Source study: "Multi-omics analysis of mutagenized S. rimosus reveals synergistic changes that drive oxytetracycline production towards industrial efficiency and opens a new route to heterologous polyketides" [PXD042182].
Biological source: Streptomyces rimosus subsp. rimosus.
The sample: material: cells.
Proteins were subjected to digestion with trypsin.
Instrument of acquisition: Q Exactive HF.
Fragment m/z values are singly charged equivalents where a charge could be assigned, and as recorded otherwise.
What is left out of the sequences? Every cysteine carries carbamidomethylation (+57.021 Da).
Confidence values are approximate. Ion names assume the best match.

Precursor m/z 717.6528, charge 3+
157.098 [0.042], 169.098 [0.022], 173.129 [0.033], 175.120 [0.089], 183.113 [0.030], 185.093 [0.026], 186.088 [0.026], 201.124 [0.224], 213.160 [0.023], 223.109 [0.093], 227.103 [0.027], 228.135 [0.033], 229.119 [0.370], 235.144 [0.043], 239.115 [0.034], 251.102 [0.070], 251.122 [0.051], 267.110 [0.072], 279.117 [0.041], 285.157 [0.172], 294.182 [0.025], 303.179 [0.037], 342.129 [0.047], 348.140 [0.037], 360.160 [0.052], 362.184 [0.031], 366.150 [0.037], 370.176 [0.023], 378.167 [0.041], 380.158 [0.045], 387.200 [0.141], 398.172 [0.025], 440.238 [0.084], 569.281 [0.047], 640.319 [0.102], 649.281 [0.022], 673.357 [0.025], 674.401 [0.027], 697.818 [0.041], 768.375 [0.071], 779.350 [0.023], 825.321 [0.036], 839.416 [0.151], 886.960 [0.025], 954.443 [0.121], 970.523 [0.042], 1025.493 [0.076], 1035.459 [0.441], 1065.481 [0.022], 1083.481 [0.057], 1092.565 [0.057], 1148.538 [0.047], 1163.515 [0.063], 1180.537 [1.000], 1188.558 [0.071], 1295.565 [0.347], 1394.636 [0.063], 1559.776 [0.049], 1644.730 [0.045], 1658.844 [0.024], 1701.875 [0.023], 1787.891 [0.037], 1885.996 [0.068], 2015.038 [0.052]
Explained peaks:
175.120,y1 +R
303.179,y2 +Q
440.238,y3 +H
569.281,y4 +E
640.319,y5 +A
768.375,y6 +Q
839.416,y7 +A
954.443,y8 +D
1083.481,y9 +E
1180.537,y10 +P
1295.565,y11 +D
1394.636,y12 +V
697.818,y12^2+
779.350,y13^2+ +Y
1644.730,y14 +S
229.119,b2 +VE
360.160,b3 +M
1065.481,y9-H2O
1163.515,y10-NH3
201.124,a2
223.109,SY-CO internal
227.103,PE internal
239.115,EH-CO internal
251.102,SY internal
251.122,MF-CO internal
267.110,EH internal
279.117,MF internal
342.129,DPE internal
348.140,MFS-H2O internal
366.150,MFS internal
378.167,YVD internal
398.172,FSY internal
Call: VEMFSYVDPEDAQAEHQR
Confidence: very high
Mods: none; Chemical formula: C92H135N25O33S; Monoisotopic mass: 2149.9375 Da; Bond coverage: 16 of 17; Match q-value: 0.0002; Protein match: Serine--tRNA ligase (serS, A0ABY3Z2B6); Location: 270-287; Observed mass: 2149.937 Da; Order taken from the database: V1-E2